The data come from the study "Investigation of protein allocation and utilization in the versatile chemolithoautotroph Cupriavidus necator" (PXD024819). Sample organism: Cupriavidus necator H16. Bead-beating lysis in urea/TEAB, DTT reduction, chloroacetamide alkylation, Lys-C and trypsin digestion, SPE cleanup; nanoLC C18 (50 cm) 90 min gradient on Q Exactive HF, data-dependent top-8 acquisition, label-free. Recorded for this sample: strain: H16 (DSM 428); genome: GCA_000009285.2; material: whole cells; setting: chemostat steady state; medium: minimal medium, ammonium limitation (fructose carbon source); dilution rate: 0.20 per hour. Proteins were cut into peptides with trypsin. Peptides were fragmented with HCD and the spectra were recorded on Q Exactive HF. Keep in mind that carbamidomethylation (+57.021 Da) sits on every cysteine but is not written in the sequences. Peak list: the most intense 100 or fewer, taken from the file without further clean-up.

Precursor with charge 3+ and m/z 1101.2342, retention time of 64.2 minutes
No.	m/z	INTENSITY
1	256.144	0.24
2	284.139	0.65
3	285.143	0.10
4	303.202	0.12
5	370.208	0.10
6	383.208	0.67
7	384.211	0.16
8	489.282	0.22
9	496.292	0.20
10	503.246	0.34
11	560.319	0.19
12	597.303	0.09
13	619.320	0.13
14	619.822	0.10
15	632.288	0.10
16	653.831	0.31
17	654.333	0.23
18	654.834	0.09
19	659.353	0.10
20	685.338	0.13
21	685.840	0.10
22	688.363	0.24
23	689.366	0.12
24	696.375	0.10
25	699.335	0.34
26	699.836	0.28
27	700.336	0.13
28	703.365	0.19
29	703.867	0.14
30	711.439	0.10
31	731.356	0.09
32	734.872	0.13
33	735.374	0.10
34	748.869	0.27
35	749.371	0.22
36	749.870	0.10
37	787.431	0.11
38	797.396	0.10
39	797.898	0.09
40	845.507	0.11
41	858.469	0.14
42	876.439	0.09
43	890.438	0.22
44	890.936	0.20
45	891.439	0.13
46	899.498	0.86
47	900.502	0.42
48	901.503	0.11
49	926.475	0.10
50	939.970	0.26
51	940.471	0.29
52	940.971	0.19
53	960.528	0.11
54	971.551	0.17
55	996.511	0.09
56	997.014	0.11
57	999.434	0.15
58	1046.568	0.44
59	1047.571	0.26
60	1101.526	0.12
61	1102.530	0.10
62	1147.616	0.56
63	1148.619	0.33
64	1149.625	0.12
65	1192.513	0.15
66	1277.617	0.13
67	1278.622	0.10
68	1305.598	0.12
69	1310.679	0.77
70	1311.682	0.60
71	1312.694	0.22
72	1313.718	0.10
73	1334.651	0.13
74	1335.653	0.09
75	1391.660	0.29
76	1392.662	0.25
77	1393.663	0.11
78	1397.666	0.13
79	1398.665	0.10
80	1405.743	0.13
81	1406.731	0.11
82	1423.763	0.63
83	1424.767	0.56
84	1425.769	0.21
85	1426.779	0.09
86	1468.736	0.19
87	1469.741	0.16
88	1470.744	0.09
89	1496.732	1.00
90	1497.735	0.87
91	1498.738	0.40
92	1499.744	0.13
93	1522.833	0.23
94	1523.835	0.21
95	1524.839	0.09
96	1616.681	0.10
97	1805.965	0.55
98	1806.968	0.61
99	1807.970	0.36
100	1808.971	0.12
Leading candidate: IAGQKPHIDYNCVPWVIYTFPEIAWVGK
Confidence: firm
Modifications: only the fixed ones
Formula: C158H229N37O39S
Error: +0.4 ppm
Matched intensity: 78%
Protein match: Dihydrolipoyl dehydrogenase (odhL, P52992)
Residues: 343-370
Species: Cupriavidus necator
Observed mass: 3300.681 Da
Order not shown by the fragments: I1-Q4, K5-I8, Y10-N11, P21-I23, V26-K28
Matched peaks:
- internal PW-CO, 256.14
- internal PW, 284.14
- internal PW isotope, 285.14
- y_3, 303.20
- b_4, 370.21
- internal VPW, 383.21
- internal VPW isotope, 384.21
- y_4, 489.28
- internal PWVI, 496.29
- y_5, 560.32
- internal PEIAW, 597.30
- b_11²⁺, 619.32
- b_11²⁺ isotope, 619.82
- internal PWVIY, 659.35
- internal PEIAWV, 696.38
- b_12²⁺, 699.34
- b_12²⁺ isotope, 699.84
- b_12²⁺ 2nd isotope, 700.34
- b_13²⁺, 748.87
- b_13²⁺ isotope, 749.37
- b_13²⁺ 2nd isotope, 749.87
- b_14²⁺, 797.40
- b_14²⁺ isotope, 797.90
- b_8, 845.51
- b_15²⁺, 890.44
- b_15²⁺ isotope, 890.94
- b_15²⁺ 2nd isotope, 891.44
- y_8, 899.50
- y_8 isotope, 900.50
- y_8 2nd isotope, 901.50
- b_16²⁺, 939.97
- b_16²⁺ isotope, 940.47
- b_16²⁺ 2nd isotope, 940.97
- b_9, 960.53
- b_17²⁺, 996.51
- b_17²⁺ isotope, 997.01
- y_9, 1046.57
- y_9 isotope, 1047.57
- y_10, 1147.62
- y_10 isotope, 1148.62
- y_10 2nd isotope, 1149.63
- y_11, 1310.68
- y_11 isotope, 1311.68
- y_11 2nd isotope, 1312.69
- b_12, 1397.67
- b_12 isotope, 1398.67
- y_12-H2O, 1405.74
- y_12, 1423.76
- y_12 isotope, 1424.77
- y_12 2nd isotope, 1425.77
- y_12 3rd isotope, 1426.78
- a_13, 1468.74
- a_13 isotope, 1469.74
- a_13 2nd isotope, 1470.74
- b_13, 1496.73
- b_13 isotope, 1497.74
- b_13 2nd isotope, 1498.74
- b_13 3rd isotope, 1499.74
- y_13, 1522.83
- y_13 isotope, 1523.84
- y_13 2nd isotope, 1524.84
- y_15, 1805.97
- y_15 isotope, 1806.97
- y_15 2nd isotope, 1807.97
- y_15 3rd isotope, 1808.97